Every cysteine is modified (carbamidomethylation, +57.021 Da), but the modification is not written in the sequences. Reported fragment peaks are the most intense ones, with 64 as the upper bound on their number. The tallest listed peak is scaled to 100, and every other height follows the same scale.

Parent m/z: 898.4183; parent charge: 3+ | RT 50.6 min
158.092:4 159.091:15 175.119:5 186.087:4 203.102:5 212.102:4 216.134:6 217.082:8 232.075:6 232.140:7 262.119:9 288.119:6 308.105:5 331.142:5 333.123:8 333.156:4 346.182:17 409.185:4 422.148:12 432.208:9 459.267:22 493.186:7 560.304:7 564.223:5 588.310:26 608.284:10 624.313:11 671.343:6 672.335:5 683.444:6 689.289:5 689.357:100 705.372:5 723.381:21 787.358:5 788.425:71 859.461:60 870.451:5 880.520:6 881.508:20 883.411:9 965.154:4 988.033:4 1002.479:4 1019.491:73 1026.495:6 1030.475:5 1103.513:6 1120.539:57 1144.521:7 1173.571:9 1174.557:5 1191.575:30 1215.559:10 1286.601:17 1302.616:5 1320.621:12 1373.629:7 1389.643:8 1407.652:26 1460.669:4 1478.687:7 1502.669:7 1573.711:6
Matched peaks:
* 175.119 = y1 +R
* 232.140 = y2 +G
* 346.182 = y3 +N
* 459.267 = y4 +L
* 588.310 = y5 +E
* 689.357 = y6 +T
* 788.425 = y7 +V
* 859.461 = y8 +A
* 1019.491 = y9 +C
* 1120.539 = y10 +T
* 1191.575 = y11 +A
* 1320.621 = y12 +E
* 1407.652 = y13 +S
* 1478.687 = y14 +A
* 216.134 = b2 +SK
* 624.313 = b6
* 723.381 = b7 +V
* 883.411 = b8 +C
* 1030.475 = b9 +F
* 1144.521 = b10 +N
* 1215.559 = b11 +A
* 608.284 = b11^2
* 1286.601 = b12 +A
* 1373.629 = b13 +S
* 1502.669 = b14 +E
* 1573.711 = b15 +A
* 787.358 = b15^2
* 158.092 = y1-17
* 671.343 = y6-18
* 672.335 = y6-17
* 1103.513 = y10-17
* 1173.571 = y11-18
* 1302.616 = y12-18
* 1389.643 = y13-18
* 1460.669 = y14-18
* 705.372 = b7-18
* 1002.479 = a9
* 186.087 = int. NA
* 217.082 = int. SE
* 232.075 = int. CA
* 262.119 = int. FN
* 288.119 = int. ASE
* 308.105 = int. CF
* 331.142 = int. CAV
* 333.123 = int. ATC
* 333.156 = int. FNA
* 409.185 = int. GFGF
* 422.148 = int. CFN
* 493.186 = int. CFNA
Suggested sequence: SKGFGFVCFNAASEATCAVTELNGR, almost certain, 99%
Formula: C115H177N33O38S2
Calculated monoisotopic mass: 2692.2374 Da
Precursor error: -1.6 ppm
Explained intensity: 88%
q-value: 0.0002
Taxon: Drosophila melanogaster
Order not fixed by the main ion series: S1-K2, G3-F6

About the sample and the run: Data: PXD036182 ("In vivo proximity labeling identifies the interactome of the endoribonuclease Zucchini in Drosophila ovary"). The sample is from Drosophila melanogaster. The sample: material: ovary; extract: streptavidin-enriched biotinylated peptides. The peptides come from proteins digested with trypsin. The peptide ions were fragmented by HCD; the mass spectrometer was Orbitrap Eclipse.